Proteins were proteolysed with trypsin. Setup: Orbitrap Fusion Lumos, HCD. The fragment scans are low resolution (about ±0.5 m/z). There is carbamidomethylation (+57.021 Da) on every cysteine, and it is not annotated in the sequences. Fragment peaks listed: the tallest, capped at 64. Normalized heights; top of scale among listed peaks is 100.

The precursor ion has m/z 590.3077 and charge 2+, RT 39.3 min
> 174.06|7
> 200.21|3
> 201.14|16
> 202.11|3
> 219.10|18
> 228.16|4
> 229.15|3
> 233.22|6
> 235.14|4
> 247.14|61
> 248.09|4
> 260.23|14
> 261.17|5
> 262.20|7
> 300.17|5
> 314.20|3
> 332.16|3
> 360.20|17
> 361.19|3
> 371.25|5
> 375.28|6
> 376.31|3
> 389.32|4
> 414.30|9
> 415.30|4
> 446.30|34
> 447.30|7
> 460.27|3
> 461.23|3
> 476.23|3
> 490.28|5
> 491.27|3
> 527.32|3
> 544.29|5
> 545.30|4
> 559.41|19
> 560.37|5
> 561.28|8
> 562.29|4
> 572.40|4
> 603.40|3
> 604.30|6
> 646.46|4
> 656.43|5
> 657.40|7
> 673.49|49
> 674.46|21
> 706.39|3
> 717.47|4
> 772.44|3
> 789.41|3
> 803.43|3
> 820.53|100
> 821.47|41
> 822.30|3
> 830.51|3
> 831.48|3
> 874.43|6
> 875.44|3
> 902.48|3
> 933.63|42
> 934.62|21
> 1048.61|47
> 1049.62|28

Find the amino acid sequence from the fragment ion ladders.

The precursor has m/z 590.3077 and charge 2+, which gives a neutral mass of 1178.601 Da.

Reading from the C-terminal end, the y series starts at water plus a proton (19.018):
y2 260.23: +241.21 = perhaps K/Q + L/I (order unknown)
y3 389.32: +129.09 = E
y4 446.30: +56.98 = G
y5 559.41: +113.11 = L/I
y6 673.49: +114.08 = N
y7 820.53: +147.04 = F
y8 933.63: +113.10 = L/I
y9 1048.61: +114.98 = D
From the final y ion to the whole peptide (MH+): 131.00 = M

b ladder as read from the N-terminus, with a proton (1.007) as the base:
b2 247.14: +246.13 = perhaps D + M, or F + V, or M(+15.99) + V (order unknown)
b3 360.20: +113.06 = L/I

These steps get as far as MDLFNLGE[gap 241.21], leaving the gaps open. Leu and Ile weigh the same, so both are written L.

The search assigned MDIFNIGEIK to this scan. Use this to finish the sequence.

241.21: IK, 241.179 by calculation
Calculated mass 1178.601 Da; observed 1178.601 Da.

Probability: 99%
Fragment annotation: a2+ at 219.10 | b2+ at 247.14 | y2+ at 260.23 | a3+ at 332.16 | b3+ at 360.20 | b3+ M+1 at 361.19 | y3-H2O+ at 371.25 | y3+ at 389.32 | y4+ at 446.30 | y4+ M+1 at 447.30 | y5+ at 559.41 | y5+ M+1 at 560.37 | b5-H2O+ at 603.40 | b5-NH3+ at 604.30 | y6-NH3+ at 656.43 | y6+ at 673.49 | y6+ M+1 at 674.46 | a6+ at 706.39 | b6-NH3+ at 717.47 | y7+ at 820.53 | y7+ M+1 at 821.47 | b8-H2O+ at 902.48 | y8+ at 933.63 | y8+ M+1 at 934.62 | y9+ at 1048.61 | y9+ M+1 at 1049.62